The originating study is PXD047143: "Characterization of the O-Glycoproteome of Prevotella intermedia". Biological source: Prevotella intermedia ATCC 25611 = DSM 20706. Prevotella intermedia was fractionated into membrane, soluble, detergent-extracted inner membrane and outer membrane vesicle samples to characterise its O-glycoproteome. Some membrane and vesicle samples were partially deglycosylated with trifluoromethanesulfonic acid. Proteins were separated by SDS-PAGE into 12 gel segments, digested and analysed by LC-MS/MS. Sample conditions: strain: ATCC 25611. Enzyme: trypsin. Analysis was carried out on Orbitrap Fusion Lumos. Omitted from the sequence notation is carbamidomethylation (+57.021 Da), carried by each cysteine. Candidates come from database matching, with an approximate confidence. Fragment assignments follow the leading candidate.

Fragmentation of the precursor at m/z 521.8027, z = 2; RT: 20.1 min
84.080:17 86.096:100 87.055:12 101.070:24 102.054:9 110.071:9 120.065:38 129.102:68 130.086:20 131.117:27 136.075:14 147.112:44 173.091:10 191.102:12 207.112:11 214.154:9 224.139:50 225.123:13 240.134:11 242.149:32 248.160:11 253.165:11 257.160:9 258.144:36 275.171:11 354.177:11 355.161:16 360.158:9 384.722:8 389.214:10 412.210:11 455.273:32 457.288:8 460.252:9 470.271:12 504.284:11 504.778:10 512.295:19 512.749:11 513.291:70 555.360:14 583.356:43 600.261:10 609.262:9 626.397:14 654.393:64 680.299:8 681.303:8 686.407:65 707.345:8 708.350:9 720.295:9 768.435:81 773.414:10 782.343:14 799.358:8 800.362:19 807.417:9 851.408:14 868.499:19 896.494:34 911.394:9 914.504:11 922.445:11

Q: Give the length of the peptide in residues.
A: Number of residues: 9.

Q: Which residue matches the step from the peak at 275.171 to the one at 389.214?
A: Gap of 114.043 observed, consistent with residue mass 114.043 for asparagine (N).

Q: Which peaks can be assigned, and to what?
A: 147.112 -> y1, 275.171 -> y2, 389.214 -> y3, 460.252 -> y4, 773.414 -> y7, 470.271 -> b4, 583.356 -> b5, 654.393 -> b6, 768.435 -> b7, 384.722 -> b7(2+), 896.494 -> b8, 129.102 -> y1-H2O, 130.086 -> y1-NH3, 257.160 -> y2-H2O, 258.144 -> y2-NH3, 253.165 -> b2-NH3, 555.360 -> a5, 626.397 -> a6, 868.499 -> a8, 513.291 -> precursor-NH3(2+), 84.080 -> imm(K-NH3), 86.096 -> imm(L/I), 87.055 -> imm(N), 101.070 -> imm(Q), 102.054 -> imm(E)

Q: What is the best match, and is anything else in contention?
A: LREALANQK
P(correct): 0.99
Other candidates: none

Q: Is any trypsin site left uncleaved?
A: After R2; 1 in total.

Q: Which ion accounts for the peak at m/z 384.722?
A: The ion observed at m/z 384.722 is b7(2+). It represents the first 7 residues (LREALAN), charge 2+.

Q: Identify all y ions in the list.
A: y1, y2, y3, y4 and y7.

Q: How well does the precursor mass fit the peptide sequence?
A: Expected m/z 521.8038; deviation -2.2 ppm.